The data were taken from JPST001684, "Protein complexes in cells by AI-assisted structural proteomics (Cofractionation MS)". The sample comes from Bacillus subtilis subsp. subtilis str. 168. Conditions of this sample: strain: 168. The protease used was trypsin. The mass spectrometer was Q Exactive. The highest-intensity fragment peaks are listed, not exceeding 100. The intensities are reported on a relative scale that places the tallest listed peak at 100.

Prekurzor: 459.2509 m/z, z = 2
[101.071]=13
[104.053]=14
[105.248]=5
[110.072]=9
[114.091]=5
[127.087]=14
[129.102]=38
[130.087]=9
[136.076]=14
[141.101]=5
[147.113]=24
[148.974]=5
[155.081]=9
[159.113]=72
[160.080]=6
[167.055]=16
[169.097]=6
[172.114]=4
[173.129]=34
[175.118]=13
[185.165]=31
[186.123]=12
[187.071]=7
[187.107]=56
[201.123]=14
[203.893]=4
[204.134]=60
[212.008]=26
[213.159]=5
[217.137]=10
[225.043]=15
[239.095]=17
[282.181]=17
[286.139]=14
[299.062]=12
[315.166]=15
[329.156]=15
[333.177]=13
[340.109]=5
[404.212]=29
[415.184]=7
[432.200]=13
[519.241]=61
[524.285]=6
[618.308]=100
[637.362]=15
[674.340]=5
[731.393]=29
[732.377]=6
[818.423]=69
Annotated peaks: 129.102 = y1-H2O, 130.087 = y1-NH3, 147.113 = y1, 159.113 = a2, 169.097 = b2-H2O, 173.129 = internal SI-CO, 185.165 = internal IV-CO, 186.123 = y2-H2O, 187.071 = internal DA, 187.107 = b2, 201.123 = internal SI, 204.134 = y2, 213.159 = internal IV, 282.181 = b3-H2O, 286.139 = internal VDA, 315.166 = y3-H2O, 333.177 = y3, 404.212 = y4, 415.184 = internal VDAE, 519.241 = y5, 618.308 = y6, 731.393 = y7, 818.423 = y8
Proposed peptides:
1. VSIVDAEGK: 99%
Mods: none; Chemical formula: C39H68N10O15; Calculated mass: 916.4866 Da; Precursor error: +0.7 ppm; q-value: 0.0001; Taxon: Bacillus subtilis; Precursor neutral mass: 916.487 Da; Residues the ladder does not order: none